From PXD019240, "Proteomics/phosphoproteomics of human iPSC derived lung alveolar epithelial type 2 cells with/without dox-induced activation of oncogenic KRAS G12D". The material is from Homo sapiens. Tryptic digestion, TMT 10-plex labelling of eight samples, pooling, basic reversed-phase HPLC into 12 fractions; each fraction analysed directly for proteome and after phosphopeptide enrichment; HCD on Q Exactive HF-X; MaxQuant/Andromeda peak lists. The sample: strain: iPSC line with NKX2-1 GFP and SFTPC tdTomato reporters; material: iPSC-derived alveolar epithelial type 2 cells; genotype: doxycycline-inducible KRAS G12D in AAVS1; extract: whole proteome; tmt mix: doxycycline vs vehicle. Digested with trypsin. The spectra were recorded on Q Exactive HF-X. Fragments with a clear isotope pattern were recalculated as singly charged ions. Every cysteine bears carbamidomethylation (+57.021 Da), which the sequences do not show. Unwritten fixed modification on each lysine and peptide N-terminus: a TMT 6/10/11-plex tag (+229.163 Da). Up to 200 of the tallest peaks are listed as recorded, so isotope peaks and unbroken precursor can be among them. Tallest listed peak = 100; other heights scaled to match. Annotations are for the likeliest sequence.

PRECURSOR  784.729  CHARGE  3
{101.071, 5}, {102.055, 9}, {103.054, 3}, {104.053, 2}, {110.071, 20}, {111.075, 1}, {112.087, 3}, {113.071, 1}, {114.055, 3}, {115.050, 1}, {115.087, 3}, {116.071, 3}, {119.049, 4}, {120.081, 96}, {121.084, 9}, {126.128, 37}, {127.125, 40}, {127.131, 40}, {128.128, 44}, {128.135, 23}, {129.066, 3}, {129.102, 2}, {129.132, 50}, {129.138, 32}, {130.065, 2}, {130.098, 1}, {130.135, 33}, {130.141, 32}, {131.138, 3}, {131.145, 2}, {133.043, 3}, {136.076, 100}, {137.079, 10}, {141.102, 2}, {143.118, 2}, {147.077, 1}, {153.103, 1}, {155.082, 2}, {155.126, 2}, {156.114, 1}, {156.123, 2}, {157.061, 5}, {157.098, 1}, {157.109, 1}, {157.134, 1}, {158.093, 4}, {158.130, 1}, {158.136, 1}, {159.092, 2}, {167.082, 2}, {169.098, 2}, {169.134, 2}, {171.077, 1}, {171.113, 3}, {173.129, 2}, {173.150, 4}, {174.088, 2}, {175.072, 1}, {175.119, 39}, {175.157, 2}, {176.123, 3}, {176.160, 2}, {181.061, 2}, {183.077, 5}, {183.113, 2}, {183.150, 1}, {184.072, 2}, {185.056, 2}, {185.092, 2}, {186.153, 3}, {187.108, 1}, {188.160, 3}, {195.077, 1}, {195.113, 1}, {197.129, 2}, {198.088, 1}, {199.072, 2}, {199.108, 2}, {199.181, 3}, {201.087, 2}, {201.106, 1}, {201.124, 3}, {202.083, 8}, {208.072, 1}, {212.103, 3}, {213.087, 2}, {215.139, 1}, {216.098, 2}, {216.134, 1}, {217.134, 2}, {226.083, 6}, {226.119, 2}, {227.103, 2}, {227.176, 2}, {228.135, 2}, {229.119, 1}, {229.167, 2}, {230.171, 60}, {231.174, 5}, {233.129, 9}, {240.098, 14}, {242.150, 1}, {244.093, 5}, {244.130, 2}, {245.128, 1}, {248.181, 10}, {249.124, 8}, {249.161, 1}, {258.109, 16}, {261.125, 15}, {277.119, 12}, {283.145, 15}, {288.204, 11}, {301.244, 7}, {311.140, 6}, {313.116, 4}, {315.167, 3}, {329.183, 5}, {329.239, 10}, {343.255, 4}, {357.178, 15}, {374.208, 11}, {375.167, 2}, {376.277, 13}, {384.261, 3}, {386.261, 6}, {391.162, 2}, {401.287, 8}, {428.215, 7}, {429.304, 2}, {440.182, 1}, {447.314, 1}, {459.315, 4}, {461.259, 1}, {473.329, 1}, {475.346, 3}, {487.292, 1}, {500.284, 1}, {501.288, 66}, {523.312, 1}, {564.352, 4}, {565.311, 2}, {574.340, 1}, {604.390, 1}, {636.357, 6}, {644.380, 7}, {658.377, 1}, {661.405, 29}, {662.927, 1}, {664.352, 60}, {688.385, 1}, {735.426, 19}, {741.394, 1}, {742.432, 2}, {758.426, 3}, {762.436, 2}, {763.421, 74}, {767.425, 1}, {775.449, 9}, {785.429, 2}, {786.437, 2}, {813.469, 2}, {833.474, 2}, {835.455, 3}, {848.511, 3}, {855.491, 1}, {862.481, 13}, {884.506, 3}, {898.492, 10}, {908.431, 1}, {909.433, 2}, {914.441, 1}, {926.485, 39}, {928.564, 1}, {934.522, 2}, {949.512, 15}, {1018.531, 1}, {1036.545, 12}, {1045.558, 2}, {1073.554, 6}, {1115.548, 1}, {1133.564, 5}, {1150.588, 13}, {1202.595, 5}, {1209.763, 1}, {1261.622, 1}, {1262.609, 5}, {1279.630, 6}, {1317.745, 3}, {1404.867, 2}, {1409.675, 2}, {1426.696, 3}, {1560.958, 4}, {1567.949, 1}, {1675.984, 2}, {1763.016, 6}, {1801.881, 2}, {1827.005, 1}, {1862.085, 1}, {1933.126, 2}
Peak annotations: immonium Y (136.08) | immonium F (120.08) | b5 (763.42) | b3 (501.29) | b4 (664.35) | tag ion (230.17) | tag reporter (129.13) | tag reporter (128.13) | tag reporter (127.13) | tag reporter (127.13) | y1 (175.12) | b6 (926.49) | tag reporter (126.13) | tag reporter (130.14) | tag reporter (129.14) | tag reporter (130.14) | y5 (661.41) | tag reporter (128.14) | a5 (735.43) | internal YF-CO (283.15) | y8 (949.51) | internal PY (261.13) | y7 (862.48) | y10 (1150.59) | y9 (1036.55) | internal FE (277.12) | y2 (288.20) | internal PYL (374.21) | a6 (898.49) | immonium Y iso1 (137.08) | b1 (329.24) | immonium E (102.06) | immonium F iso1 (121.08) | internal PY-CO (233.13) | y6 (775.45) | y3 (401.29) | internal NS (202.08) | internal FE-CO (249.12) | y5-NH3 (644.38) | a1 (301.24) | b7 (1073.55) | y11 (1279.63) | a4 (636.36) | internal EN-H2O (226.08) | internal YF (311.14) | b2 (386.26) | y10-NH3 (1133.56) | internal SS-H2O (157.06) | tag ion iso1 (231.17) | b8 (1202.60) | internal EN (244.09) | y11-NH3 (1262.61) | y1-NH3 (158.09) | y4 (564.35) | y3-NH3 (384.26) | internal LI-CO (199.18) | immonium R-NH3 (112.09) | y6-NH3 (758.43) | internal NP (212.10) | y12 (1426.70) | y1 iso1 (176.12) | tag reporter (131.14) | internal NS-H2O (184.07) | internal NPY (375.17) | internal FEN (391.16) | a7 (1045.56) | internal NS-CO (174.09) | tag reporter (131.15) | internal EN-CO (216.10) | internal LI (227.18) | y12-NH3 (1409.68) | internal SS (175.07) | internal YFE (440.18) | y9-H2O (1018.53) | internal PYLI (487.29) | y1-H2O (157.11) | internal SS-CO (147.08) | y11-H2O (1261.62)
Candidate: VGDYVYFENSSSNPYLIR
P(correct): 0.99
Modified residues: only the fixed ones
Elemental formula: C105[13C]4H159N24[15N]O33
Matched intensity: 79%
Measured neutral mass: 2351.165 Da